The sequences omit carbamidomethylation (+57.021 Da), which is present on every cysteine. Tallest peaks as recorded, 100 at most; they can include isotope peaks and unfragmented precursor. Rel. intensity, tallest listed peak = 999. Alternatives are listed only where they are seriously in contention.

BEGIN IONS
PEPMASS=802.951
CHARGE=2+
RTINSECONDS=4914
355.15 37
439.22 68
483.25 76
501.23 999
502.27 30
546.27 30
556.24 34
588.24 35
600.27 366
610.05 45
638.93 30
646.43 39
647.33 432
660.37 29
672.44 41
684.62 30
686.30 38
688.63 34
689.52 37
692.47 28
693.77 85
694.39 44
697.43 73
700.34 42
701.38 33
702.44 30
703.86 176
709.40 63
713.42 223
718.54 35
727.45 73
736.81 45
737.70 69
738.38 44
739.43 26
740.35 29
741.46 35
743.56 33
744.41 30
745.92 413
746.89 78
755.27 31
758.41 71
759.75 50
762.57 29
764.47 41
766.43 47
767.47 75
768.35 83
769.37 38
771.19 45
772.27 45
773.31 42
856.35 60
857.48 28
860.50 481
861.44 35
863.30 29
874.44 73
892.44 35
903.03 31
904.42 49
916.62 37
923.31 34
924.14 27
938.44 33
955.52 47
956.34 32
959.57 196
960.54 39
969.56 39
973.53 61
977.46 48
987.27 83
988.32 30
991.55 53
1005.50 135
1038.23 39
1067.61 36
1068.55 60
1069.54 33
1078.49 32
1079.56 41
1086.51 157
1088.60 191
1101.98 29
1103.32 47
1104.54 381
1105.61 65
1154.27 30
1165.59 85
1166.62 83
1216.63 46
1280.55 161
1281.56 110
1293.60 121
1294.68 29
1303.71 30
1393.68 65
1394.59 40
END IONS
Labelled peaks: y5-H2O = 483.25, y5 = 501.23, y5 isotope = 502.27, y6 = 600.27, y13-H2O 2+ = 693.77, y7 = 713.42, y8 = 860.50, y8 isotope = 861.44, b8-H2O = 874.44, b8 = 892.44, y9 = 959.57, y9 isotope = 960.54, b9 = 1005.50, b10-H2O = 1086.51, y10 = 1088.60, b10 = 1104.54, b10 isotope = 1105.61, y11 = 1216.63, y12 = 1303.71
Peptide: LSTSQEVFLVPGSLK
Assignment confidence: 99%
Next best: n/a
Monoisotopic mass: 1603.8821 Da
Cleavages seen: 8 of 14
Species: Mesomycoplasma hyopneumoniae
Observed mass: 1603.887 Da

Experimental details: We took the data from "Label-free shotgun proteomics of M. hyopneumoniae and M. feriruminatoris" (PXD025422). The study covers Mesomycoplasma hyopneumoniae 232 and Mycoplasma feriruminatoris. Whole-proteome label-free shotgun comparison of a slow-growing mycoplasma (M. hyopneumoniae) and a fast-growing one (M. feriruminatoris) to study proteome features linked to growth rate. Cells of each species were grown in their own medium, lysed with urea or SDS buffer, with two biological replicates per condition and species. Experimental condition: strain: 232; material: cells; medium: Hayflick medium without glucose with 0.5% sodium pyruvate; time: 48 h growth. Proteolytic enzyme: trypsin. MS instrument: LTQ Orbitrap Velos | fragmentation: CID. The fragment scans are low resolution (about ±0.5 m/z).